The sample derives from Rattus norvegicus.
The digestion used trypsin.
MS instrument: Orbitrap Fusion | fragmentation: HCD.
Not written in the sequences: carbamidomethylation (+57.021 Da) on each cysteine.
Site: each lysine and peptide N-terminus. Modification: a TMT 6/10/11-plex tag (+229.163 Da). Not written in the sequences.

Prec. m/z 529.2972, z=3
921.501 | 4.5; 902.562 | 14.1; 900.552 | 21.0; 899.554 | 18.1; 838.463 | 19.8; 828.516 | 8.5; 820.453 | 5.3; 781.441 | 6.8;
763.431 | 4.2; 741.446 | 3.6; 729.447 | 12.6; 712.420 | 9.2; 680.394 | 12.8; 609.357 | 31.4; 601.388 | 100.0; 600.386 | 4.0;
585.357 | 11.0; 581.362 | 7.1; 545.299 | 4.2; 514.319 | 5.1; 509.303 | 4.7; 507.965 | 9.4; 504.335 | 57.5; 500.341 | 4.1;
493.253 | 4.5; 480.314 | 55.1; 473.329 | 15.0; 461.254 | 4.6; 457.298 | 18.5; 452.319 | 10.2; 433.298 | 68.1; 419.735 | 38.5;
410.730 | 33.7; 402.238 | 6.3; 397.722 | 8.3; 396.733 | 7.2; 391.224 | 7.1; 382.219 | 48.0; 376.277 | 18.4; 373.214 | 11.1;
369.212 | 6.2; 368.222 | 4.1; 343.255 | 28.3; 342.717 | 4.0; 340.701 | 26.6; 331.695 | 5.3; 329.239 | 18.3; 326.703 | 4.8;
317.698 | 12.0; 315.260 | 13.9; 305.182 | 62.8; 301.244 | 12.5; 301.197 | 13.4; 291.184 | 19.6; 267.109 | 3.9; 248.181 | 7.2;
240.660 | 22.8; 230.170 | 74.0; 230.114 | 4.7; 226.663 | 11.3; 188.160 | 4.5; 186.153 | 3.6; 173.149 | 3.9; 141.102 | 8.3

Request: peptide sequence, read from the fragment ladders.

Neutral mass 1584.870 Da (precursor m/z 529.2972, 3+).

Take water plus a proton (19.018) as the start and read the y series from the C-terminus:
y1 376.277: +357.259 = K(+229.16)
y2 433.298: +57.021 = G
y3 504.335: +71.037 = A
y4 601.388: +97.053 = P
MH+ minus the last y ion: 984.49 = unidentified residues

b series, read from the N-terminus, starting from a proton (1.007):
b1 343.255: +342.248 = L/I with the terminal +229.16
b2 480.314: +137.059 = H
b3 609.357: +129.043 = E
b4 680.394: +71.037 = A
b5 781.441: +101.047 = T
b6 838.463: +57.022 = G

Given the precursor mass, the b ion at 838.463 and the y ion at 601.388 break bonds that are 147.03 apart: M(+15.99)

The peptide matched here is IHEATGM[Oxidation]PAGK; its mass is calculated as 1584.870 Da. These steps cannot tell L from I.

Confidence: confident, 99%
Annotated peaks:
int. ATG: 230.114
whole tag: 230.170
b2(2+): 240.660
int. HE: 267.109
y4(2+): 301.197
b3(2+): 305.182
a1: 315.260
b4-18(2+): 331.695
b4(2+): 340.701
b1: 343.255
y1: 376.277
b5-18(2+): 382.219
b5(2+): 391.224
b6-18(2+): 410.730
b6(2+): 419.735
y2: 433.298
a2: 452.319
b2: 480.314
b7(2+): 493.253
y3: 504.335
p-64(3+): 507.965
a3: 581.362
y4: 601.388
b3: 609.357
b4: 680.394
y6-64: 741.446
b5-18: 763.431
b5: 781.441
b6-18: 820.453
b6: 838.463
b7-64: 921.501